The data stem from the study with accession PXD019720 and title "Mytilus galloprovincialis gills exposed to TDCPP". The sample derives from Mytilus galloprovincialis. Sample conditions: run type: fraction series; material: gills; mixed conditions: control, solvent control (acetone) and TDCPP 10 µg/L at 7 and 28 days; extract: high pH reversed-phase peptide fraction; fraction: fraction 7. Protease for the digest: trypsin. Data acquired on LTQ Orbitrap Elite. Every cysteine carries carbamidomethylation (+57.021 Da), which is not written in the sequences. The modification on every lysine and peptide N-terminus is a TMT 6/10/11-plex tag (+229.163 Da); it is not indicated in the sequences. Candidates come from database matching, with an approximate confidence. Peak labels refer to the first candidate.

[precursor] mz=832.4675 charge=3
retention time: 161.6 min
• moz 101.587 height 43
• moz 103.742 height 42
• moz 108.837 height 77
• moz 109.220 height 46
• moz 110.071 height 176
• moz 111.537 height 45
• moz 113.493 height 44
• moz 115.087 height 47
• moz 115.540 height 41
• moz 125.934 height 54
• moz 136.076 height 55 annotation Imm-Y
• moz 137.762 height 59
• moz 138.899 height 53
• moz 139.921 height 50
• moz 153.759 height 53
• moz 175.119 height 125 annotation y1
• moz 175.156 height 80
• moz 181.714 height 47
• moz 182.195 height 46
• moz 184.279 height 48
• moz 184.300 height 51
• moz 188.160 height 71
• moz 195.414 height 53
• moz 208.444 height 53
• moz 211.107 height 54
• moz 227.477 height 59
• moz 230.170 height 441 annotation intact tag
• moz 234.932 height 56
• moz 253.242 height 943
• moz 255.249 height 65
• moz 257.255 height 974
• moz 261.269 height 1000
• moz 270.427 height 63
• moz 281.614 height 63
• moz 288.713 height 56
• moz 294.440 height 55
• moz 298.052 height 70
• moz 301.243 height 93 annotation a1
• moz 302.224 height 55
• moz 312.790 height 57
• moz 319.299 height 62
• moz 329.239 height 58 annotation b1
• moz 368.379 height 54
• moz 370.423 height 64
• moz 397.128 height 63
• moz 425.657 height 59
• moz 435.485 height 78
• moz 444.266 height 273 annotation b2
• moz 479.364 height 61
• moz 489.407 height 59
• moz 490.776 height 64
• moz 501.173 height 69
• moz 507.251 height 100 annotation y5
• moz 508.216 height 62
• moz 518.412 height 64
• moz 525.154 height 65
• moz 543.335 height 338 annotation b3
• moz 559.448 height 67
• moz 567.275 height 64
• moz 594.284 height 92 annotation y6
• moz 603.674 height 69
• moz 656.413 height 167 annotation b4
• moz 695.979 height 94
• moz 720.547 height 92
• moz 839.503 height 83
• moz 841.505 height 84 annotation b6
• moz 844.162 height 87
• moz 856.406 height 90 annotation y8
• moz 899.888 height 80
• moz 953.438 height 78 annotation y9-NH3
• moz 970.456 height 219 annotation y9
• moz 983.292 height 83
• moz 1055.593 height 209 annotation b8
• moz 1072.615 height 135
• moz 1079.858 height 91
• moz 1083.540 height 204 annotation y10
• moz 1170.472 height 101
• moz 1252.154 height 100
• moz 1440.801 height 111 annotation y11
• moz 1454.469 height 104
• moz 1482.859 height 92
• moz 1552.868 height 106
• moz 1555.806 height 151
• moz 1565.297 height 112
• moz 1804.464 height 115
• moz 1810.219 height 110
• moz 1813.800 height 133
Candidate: VDVLNAVDKINYVSGSSTR
Certainty: 0.99
Modifications: only the fixed ones | Molecular formula: C103[13C]8H185N27[15N]2O35 | Calculated mass: 2494.3797 Da | Matched intensity: 26% | Bond coverage: 12 of 18 | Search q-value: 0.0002